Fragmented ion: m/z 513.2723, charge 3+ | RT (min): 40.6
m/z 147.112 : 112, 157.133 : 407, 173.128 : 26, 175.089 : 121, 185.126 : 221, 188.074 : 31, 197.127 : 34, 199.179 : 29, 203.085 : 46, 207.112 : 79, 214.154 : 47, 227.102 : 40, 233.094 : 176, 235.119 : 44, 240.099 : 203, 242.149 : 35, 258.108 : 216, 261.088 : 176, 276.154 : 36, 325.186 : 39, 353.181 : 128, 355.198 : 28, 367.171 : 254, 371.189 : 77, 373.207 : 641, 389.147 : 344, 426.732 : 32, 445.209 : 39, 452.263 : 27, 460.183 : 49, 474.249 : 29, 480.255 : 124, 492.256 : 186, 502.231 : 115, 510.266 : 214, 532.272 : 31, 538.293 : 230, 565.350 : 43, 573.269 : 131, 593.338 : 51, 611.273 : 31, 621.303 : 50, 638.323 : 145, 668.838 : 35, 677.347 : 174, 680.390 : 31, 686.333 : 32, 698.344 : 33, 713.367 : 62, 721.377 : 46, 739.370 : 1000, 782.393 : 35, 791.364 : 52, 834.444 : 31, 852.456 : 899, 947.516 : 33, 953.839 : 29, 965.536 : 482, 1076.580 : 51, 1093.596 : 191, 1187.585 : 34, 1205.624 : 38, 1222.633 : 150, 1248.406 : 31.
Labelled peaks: 147.112 -> y1; 276.154 -> y2; 373.207 -> y3; 510.266 -> y4; 638.323 -> y5; 739.370 -> y6; 852.456 -> y7; 426.732 -> y7++; 965.536 -> y8; 1093.596 -> y9; 1222.633 -> y10; 677.347 -> y11++; 185.126 -> b2; 445.209 -> b4; 573.269 -> b5; 355.198 -> y3-H2O; 492.256 -> y4-H2O; 621.303 -> y5-NH3; 834.444 -> y7-H2O; 947.516 -> y8-H2O; 1076.580 -> y9-NH3; 538.293 -> y9-H2O++; 1205.624 -> y10-NH3; 668.838 -> y11-NH3++; 157.133 -> a2; 175.089 -> internal-AM-CO; 203.085 -> internal-AM; 214.154 -> internal-QL-CO; 227.102 -> internal-PE; 233.094 -> internal-ME-CO; 235.119 -> internal-HP; 240.099 -> internal-EQ-H2O; 242.149 -> internal-QL; 258.108 -> internal-EQ; 261.088 -> internal-ME; 353.181 -> internal-EQL-H2O; 367.171 -> internal-TQH; 371.189 -> internal-EQL; 389.147 -> internal-MEQ; 460.183 -> internal-AMEQ; 480.255 -> internal-LTQH; 502.231 -> internal-MEQL
Peptide: LAMEQLLTQHPEK
Conf.: 0.99
Mods: none
Elemental formula: C67H112N18O21S
Calculated monoisotopic mass: 1536.7970 Da
Error: -1.3 ppm
Share of listed intensity explained: 90%
Bonds covered: 11 of 12
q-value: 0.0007
Taxon: Arabidopsis thaliana
Measured neutral mass: 1536.795 Da
Specificity: one end was not made by the enzyme

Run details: The origin of the sample is Arabidopsis thaliana. Proteolytic enzyme: trypsin.